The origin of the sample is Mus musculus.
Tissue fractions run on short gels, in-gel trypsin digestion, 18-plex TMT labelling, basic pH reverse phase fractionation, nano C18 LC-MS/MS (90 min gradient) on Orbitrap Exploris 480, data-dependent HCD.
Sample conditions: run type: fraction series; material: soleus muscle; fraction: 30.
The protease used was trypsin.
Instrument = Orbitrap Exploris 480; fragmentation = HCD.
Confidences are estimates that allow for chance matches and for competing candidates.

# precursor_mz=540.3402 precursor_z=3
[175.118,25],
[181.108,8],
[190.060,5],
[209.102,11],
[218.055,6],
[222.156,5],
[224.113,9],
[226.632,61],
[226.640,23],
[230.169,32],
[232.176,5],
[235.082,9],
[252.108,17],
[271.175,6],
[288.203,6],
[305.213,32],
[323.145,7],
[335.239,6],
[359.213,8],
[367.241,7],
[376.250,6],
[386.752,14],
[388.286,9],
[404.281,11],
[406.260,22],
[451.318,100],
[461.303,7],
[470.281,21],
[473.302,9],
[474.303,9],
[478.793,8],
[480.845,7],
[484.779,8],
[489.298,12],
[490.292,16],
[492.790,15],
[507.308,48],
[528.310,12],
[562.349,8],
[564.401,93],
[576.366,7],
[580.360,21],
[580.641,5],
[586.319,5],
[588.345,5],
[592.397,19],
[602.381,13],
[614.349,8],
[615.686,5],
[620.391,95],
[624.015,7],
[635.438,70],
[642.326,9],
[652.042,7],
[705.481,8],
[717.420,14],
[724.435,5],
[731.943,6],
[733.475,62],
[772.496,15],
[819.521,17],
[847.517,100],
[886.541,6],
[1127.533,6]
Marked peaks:
451.318 y1
847.517 b5
620.391 b3
564.401 y2
635.438 y3
733.475 b4
507.308 b2
305.213 whole tag
406.260 b1
592.397 a3
819.521 a5
252.108 internal-NH
772.496 y4
492.790 b6++
386.752 y4++
602.381 b3-H2O
528.310 b7++
489.298 b2-H2O
209.102 internal-HA
224.113 internal-NH-CO
181.108 internal-HA-CO
705.481 a4
323.145 internal-NHA
886.541 y5
Plausible peptides:
  [TMTpro]-TTLLNHALK[TMTpro] (high)
Elemental formula: C61[13C]14H129N15[15N]4O19; Calculated monoisotopic mass: 1618.0063 Da; Precursor error: -4.7 ppm; Bond coverage: 8 of 8; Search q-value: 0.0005; Precursor neutral mass: 1617.999 Da